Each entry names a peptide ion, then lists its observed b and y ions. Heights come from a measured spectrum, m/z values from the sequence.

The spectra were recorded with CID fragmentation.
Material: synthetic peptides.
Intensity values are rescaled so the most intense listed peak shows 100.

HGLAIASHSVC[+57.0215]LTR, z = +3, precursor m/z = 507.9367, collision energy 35
175.12=3 <y1>
190.11=1 <b4(2+)>
195.09=12 <b2>
195.13=12 <y3(2+)>
246.65=1 <b5(2+)>
275.14=1 <y4(2+)>
276.17=3 <y2>
282.17=1 <b6(2+)>
308.17=8 <b3>
324.68=1 <y5(2+)>
325.68=1 <b7(2+)>
368.19=1 <y6(2+)>
379.21=10 <b4>
389.25=5 <y3>
394.21=33 <b8(2+)>
436.72=31 <y7(2+)>
437.73=52 <b9(2+)>
480.24=15 <y8(2+)>
487.26=8 <b10(2+)>
492.29=17 <b5>
515.76=4 <y9(2+)>
549.28=36 <y4>
563.33=21 <b6>
567.28=7 <b11(2+)>
572.30=12 <y10(2+)>
607.82=34 <y11(2+)>
623.82=5 <b12(2+)>
648.35=45 <y5>
650.36=32 <b7>
664.36=42 <y12(2+)>
674.35=6 <b13(2+)>
692.87=100 <y13(2+)>
735.38=88 <y6>
787.42=1 <b8>
872.44=9 <y7>
874.45=1 <b9>
959.47=7 <y8>
973.52=1 <b10>
1030.51=5 <y9>
1133.55=1 <b11>
1143.59=1 <y10>
1214.63=1 <y11>

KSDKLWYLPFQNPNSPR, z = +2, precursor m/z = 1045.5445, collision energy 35
331.16=2 <b3>
359.20=1 <y3>
459.26=6 <b4>
473.25=1 <y4>
480.24=1 <y8(2+)>
566.31=1 <b9(2+)>
570.30=9 <y5>
572.34=5 <b5>
585.31=1 <y10(2+)>
639.85=1 <b10(2+)>
684.34=8 <y6>
758.42=9 <b6>
809.42=1 <b13(2+)>
812.40=4 <y7>
816.42=1 <y13(2+)>
866.45=1 <b14(2+)>
909.96=1 <b15(2+)>
921.48=20 <b7>
937.98=2 <y15(2+)>
958.49=1 <b16(2+)>
959.47=4 <y8>
1034.57=50 <b8>
1056.52=100 <y9>
1131.62=1 <b9>
1169.61=42 <y10>
1278.69=2 <b10>
1332.67=37 <y11>
1406.75=4 <b11>
1518.75=27 <y12>
1520.79=13 <b12>
1617.84=1 <b13>
1631.83=8 <y13>
1731.89=1 <b14>
1759.93=2 <y14>
1818.92=1 <b15>
1874.95=1 <y15>
1915.97=1 <b16>
1961.99=1 <y16>

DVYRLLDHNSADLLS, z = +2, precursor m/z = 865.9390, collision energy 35
332.22=1 <y3>
378.17=1 <b3>
438.23=1 <b7(2+)>
447.24=1 <y4>
486.23=1 <y9(2+)>
506.76=1 <b8(2+)>
518.28=1 <y5>
534.27=2 <b4>
542.77=1 <y10(2+)>
563.79=4 <b9(2+)>
599.31=1 <y11(2+)>
605.31=1 <y6>
607.30=5 <b10(2+)>
642.82=6 <b11(2+)>
647.35=2 <b5>
677.36=1 <y12(2+)>
700.33=100 <b12(2+)>
719.36=1 <y7>
756.88=73 <b13(2+)>
758.89=1 <y13(2+)>
760.44=10 <b6>
808.43=3 <y14(2+)>
813.42=35 <b14(2+)>
856.42=4 <y8>
875.46=15 <b7>
971.44=3 <y9>
1012.52=7 <b8>
1084.53=1 <y10>
1126.56=4 <b9>
1197.61=1 <y11>
1213.60=1 <b10>
1284.63=1 <b11>
1353.71=1 <y12>
1399.66=1 <b12>
1512.74=1 <b13>
1516.78=1 <y13>
1625.83=1 <b14>

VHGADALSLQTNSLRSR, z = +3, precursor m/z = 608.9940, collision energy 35
175.12=1 <y1>
183.10=1 <b4(2+)>
237.13=7 <b2>
262.15=1 <y2>
266.17=1 <y4(2+)>
276.13=1 <b6(2+)>
294.16=1 <b3>
365.19=1 <b4>
376.19=1 <b8(2+)>
417.23=1 <y7(2+)>
418.25=1 <y3>
432.73=1 <b9(2+)>
480.22=1 <b5>
481.26=1 <y8(2+)>
537.80=1 <y9(2+)>
547.29=1 <b11(2+)>
551.26=1 <b6>
581.32=2 <y10(2+)>
604.31=1 <b12(2+)>
618.37=1 <y5>
637.86=1 <y11(2+)>
647.82=1 <b13(2+)>
664.34=1 <b7>
673.38=5 <y12(2+)>
704.36=1 <b14(2+)>
730.89=3 <y13(2+)>
732.41=1 <y6>
751.37=1 <b8>
766.41=5 <y14(2+)>
782.42=1 <b15(2+)>
794.92=100 <y15(2+)>
825.93=1 <b16(2+)>
833.46=1 <y7>
863.45=1 <y16(2+)>
864.46=1 <b9>
961.52=1 <y8>
992.52=1 <b10>
1074.60=1 <y9>
1093.56=1 <b11>
1161.63=1 <y10>

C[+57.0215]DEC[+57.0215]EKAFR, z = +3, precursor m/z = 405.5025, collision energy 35
175.12=9 <y1>
197.12=3 <y3(2+)>
261.16=14 <y4(2+)>
276.06=15 <b2>
322.19=22 <y2>
325.68=8 <y5(2+)>
393.22=74 <y3>
405.11=1 <b3>
405.70=1 <y6(2+)>
411.64=1 <b6(2+)>
447.16=2 <b7(2+)>
470.22=100 <y7(2+)>
520.69=3 <b8(2+)>
521.32=12 <y4>
527.73=93 <y8(2+)>
565.14=3 <b4>
650.36=2 <y5>
694.18=3 <b5>
810.39=1 <y6>
822.28=1 <b6>
893.31=1 <b7>

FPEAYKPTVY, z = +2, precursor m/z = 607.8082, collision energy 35
182.08=7 <y1>
245.13=14 <b2>
281.15=6 <y2>
304.18=1 <y5(2+)>
368.69=1 <b6(2+)>
374.17=13 <b3>
382.20=2 <y3>
385.71=1 <y6(2+)>
417.21=5 <b7(2+)>
421.23=1 <y7(2+)>
445.21=11 <b4>
467.74=1 <b8(2+)>
479.25=17 <y4>
485.75=2 <y8(2+)>
517.27=36 <b9(2+)>
534.27=100 <y9(2+)>
736.37=11 <b6>
770.41=24 <y6>
833.42=1 <b7>
841.45=23 <y7>
934.47=8 <b8>
970.49=27 <y8>
1033.54=27 <b9>
1067.54=2 <y9>

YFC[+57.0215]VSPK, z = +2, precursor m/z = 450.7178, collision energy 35
147.11=1 <y1>
244.17=7 <y2>
295.65=1 <y5(2+)>
311.14=22 <b2>
331.20=11 <y3>
369.19=3 <y6(2+)>
430.27=13 <y4>
471.17=9 <b3>
570.24=3 <b4>
590.30=100 <y5>
657.27=3 <b5>
737.37=14 <y6>
754.32=1 <b6>

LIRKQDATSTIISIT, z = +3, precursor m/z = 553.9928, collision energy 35
192.14=1 <b3(2+)>
227.18=1 <b2>
233.15=1 <y2>
256.19=1 <b4(2+)>
320.18=1 <y3>
320.22=1 <b5(2+)>
377.73=1 <b6(2+)>
383.28=1 <b3>
413.25=1 <b7(2+)>
433.27=2 <y4>
463.77=1 <b8(2+)>
511.37=1 <b4>
546.35=1 <y5>
614.36=7 <b11(2+)>
647.40=1 <y6>
670.90=11 <b12(2+)>
714.41=28 <b13(2+)>
717.40=1 <y13(2+)>
734.43=1 <y7>
754.46=1 <b6>
770.96=100 <b14(2+)>
825.49=1 <b7>
835.48=1 <y8>
906.51=1 <y9>
926.54=1 <b8>
1013.57=1 <b9>
1021.54=1 <y10>
1114.62=1 <b10>

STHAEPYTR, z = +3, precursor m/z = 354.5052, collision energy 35
138.59=1 <y2(2+)>
175.12=8 <y1>
189.09=2 <b2>
199.10=1 <b4(2+)>
220.12=1 <y3(2+)>
263.62=47 <b5(2+)>
268.64=100 <y4(2+)>
276.17=61 <y2>
312.14=25 <b6(2+)>
326.15=6 <b3>
333.17=14 <y5(2+)>
393.67=32 <b7(2+)>
397.18=6 <b4>
437.21=11 <y7(2+)>
439.23=30 <y3>
444.20=5 <b8(2+)>
487.74=6 <y8(2+)>
526.23=45 <b5>
536.28=33 <y4>
623.28=2 <b6>
665.33=1 <y5>
736.36=1 <y6>
786.34=1 <b7>

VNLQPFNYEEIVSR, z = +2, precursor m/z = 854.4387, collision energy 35
262.15=1 <y2>
327.20=7 <b3>
361.22=3 <y3>
448.23=1 <y7(2+)>
455.26=11 <b4>
474.30=2 <y4>
505.25=1 <y8(2+)>
552.31=1 <b5>
603.35=3 <y5>
627.31=8 <y10(2+)>
691.34=8 <y11(2+)>
699.38=4 <b6>
732.39=5 <y6>
747.88=12 <y12(2+)>
804.90=4 <y13(2+)>
813.43=8 <b7>
895.45=6 <y7>
976.49=3 <b8>
1009.49=6 <y8>
1105.53=2 <b9>
1156.56=4 <y9>
1234.57=1 <b10>
1253.62=100 <y10>
1347.66=3 <b11>
1381.67=5 <y11>
1446.73=3 <b12>
1494.76=2 <y12>
1533.76=1 <b13>

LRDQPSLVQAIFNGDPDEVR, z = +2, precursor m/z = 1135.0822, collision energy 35
385.22=8 <b3>
403.23=13 <y3>
513.28=2 <b4>
518.26=1 <y4>
581.28=1 <y10(2+)>
610.33=1 <b5>
611.35=1 <b11(2+)>
615.31=100 <y5>
680.83=1 <y12(2+)>
684.89=1 <b12(2+)>
697.36=1 <b6>
730.34=1 <y6>
730.36=1 <y13(2+)>
770.42=1 <b14(2+)>
787.36=2 <y7>
810.45=2 <b7>
830.42=1 <y15(2+)>
876.46=1 <b16(2+)>
878.95=1 <y16(2+)>
901.40=2 <y8>
909.52=8 <b8>
933.97=1 <b17(2+)>
942.98=1 <y17(2+)>
998.49=3 <b18(2+)>
1000.49=1 <y18(2+)>
1037.57=3 <b9>
1048.03=1 <b19(2+)>
1048.47=4 <y9>
1078.54=2 <y19(2+)>
1108.61=5 <b10>
1161.55=1 <y10>
1221.69=2 <b11>
1232.59=2 <y11>
1360.65=6 <y12>
1368.76=2 <b12>
1459.72=3 <y13>
1482.81=2 <b13>
1539.83=1 <b14>
1572.80=1 <y14>
1654.85=100 <b15>
1659.83=1 <y15>
1751.91=1 <b16>
1756.89=3 <y16>
1866.93=7 <b17>
1884.95=4 <y17>
1995.98=4 <b18>
1999.97=1 <y18>

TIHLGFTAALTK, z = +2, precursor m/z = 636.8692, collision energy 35
215.14=2 <b2>
248.16=2 <y2>
335.19=1 <b6(2+)>
352.20=15 <b3>
361.24=2 <y3>
376.22=3 <y7(2+)>
421.23=2 <b8(2+)>
432.28=2 <y4>
461.27=2 <y9(2+)>
465.28=11 <b4>
503.32=7 <y5>
513.29=3 <b10(2+)>
522.30=7 <b5>
529.80=100 <y10(2+)>
586.35=5 <y11(2+)>
604.37=23 <y6>
669.37=2 <b6>
751.43=5 <y7>
770.42=3 <b7>
808.46=40 <y8>
841.46=2 <b8>
912.49=7 <b9>
921.54=21 <y9>
1025.58=5 <b10>
1058.60=6 <y10>
1126.63=5 <b11>
1171.68=1 <y11>

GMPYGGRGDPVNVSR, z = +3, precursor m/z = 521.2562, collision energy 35
175.12=1 <y1>
181.11=1 <y3(2+)>
189.07=8 <b2>
238.13=1 <y4(2+)>
262.15=1 <y2>
286.12=1 <b3>
336.20=8 <y6(2+)>
360.17=1 <b7(2+)>
361.22=1 <y3>
422.22=1 <y8(2+)>
446.19=4 <b9(2+)>
449.19=2 <b4>
475.26=4 <y4>
500.27=3 <y9(2+)>
506.21=4 <b5>
528.78=3 <y10(2+)>
544.25=5 <b11(2+)>
557.29=10 <y11(2+)>
563.23=1 <b6>
574.33=1 <y5>
601.27=1 <b12(2+)>
638.82=9 <y12(2+)>
650.81=2 <b13(2+)>
671.38=6 <y6>
687.35=100 <y13(2+)>
694.32=6 <b14(2+)>
719.33=1 <b7>
776.35=1 <b8>
786.41=1 <y7>
843.43=1 <y8>
891.38=2 <b9>
1087.50=1 <b11>